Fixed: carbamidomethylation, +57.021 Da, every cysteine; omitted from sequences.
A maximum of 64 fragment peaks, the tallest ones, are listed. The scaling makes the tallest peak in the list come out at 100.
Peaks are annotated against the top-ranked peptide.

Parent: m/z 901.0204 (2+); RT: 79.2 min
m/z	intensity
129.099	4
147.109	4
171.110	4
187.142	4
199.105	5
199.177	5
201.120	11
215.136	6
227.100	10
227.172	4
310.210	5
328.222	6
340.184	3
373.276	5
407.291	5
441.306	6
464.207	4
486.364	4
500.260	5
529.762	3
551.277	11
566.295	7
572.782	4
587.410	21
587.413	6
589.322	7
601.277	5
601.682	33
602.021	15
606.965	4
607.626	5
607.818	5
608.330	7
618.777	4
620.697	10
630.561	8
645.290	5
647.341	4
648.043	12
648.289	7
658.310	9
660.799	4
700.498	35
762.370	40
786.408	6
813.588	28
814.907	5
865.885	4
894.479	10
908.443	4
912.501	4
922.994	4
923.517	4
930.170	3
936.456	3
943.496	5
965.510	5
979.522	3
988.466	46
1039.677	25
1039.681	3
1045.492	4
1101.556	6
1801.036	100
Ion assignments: 1801.036 precursor; 988.466 b8; 762.370 b6; 700.498 y6; 813.588 y7; 1039.677 y9; 551.277 b9^2+; 328.222 internal LLT; 587.413 y5; 1101.556 b9; 441.306 internal LLTL; 310.210 internal LLT-H2O; 373.276 y3; 407.291 y7^2+; 607.818 b10^2+; 486.364 y4; 647.341 b5; 340.184 internal PEL
Sequence: KLEEFDPELLTLIIK
Confidence: almost certain, 99%
Modified residues: none | Calculated monoisotopic mass: 1800.0285 Da | Intensity explained: 53% | Bonds covered: 7 of 14 | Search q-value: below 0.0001 | Source protein: DNA-directed RNA polymerase subunit Rpo1N (rpo1N, A0A1R4A8L9) | Protein positions: 125-139 | Organism: Cuniculiplasma divulgatum | Neutral mass: 1800.026 Da

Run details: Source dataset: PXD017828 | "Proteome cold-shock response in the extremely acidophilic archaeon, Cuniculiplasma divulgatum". Material from Cuniculiplasma divulgatum was analysed. Sample details: strain: S5 (JCM 30642T); material: cells; medium: modified DSMZ medium 88. The protease here was trypsin.